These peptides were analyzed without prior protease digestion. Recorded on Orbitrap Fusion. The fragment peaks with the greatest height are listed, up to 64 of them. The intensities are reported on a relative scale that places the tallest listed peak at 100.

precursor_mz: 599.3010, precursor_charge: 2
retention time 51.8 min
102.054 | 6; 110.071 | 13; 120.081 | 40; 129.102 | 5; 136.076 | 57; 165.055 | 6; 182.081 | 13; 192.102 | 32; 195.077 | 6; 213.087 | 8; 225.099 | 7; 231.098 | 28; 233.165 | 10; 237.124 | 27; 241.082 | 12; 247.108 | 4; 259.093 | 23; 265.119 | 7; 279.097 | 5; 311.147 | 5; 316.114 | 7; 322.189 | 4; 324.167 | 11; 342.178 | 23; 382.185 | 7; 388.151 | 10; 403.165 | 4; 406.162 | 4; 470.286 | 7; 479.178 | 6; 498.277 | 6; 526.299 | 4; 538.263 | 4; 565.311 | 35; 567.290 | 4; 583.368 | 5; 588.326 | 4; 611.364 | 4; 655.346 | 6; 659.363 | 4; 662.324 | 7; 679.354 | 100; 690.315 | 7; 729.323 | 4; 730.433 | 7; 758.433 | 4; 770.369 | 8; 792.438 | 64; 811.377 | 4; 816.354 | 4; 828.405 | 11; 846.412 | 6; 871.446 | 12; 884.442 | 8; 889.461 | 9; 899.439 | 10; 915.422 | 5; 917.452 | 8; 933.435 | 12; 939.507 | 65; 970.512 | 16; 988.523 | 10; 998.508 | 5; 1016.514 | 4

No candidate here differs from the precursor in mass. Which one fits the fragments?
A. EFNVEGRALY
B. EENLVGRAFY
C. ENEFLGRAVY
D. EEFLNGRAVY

D, EEFLNGRAVY. b and y ions that find a matching peak: 2 for A, 4 for B, 6 for C and 11 for D.

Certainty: 99%
Explained peaks: 679.354 -> y6 | 939.507 -> y8 | 792.438 -> y7 | 136.076 -> Imm-Y | 120.081 -> Imm-F | 565.311 -> y5 | 231.098 -> a2 | 259.093 -> b2 | 182.081 -> y1 | 241.082 -> b2-H2O | 828.405 -> b7-H2O | 899.439 -> b8-H2O | 388.151 -> b3-H2O | 988.523 -> a9 | 889.461 -> a8 | 917.452 -> b8 | 690.315 -> b6 | 662.324 -> y6-NH3 | 846.412 -> b7 | 102.054 -> a1 | 998.508 -> b9-H2O | 406.162 -> b3 | 1016.514 -> b9
Likely also present: YTYDEAIHSV/2 at m/z 599.28, with 265.119 -> b2 | 342.178 -> y3 | 526.299 -> y5 | 655.346 -> y6 | 770.369 -> y7 | 933.435 -> y8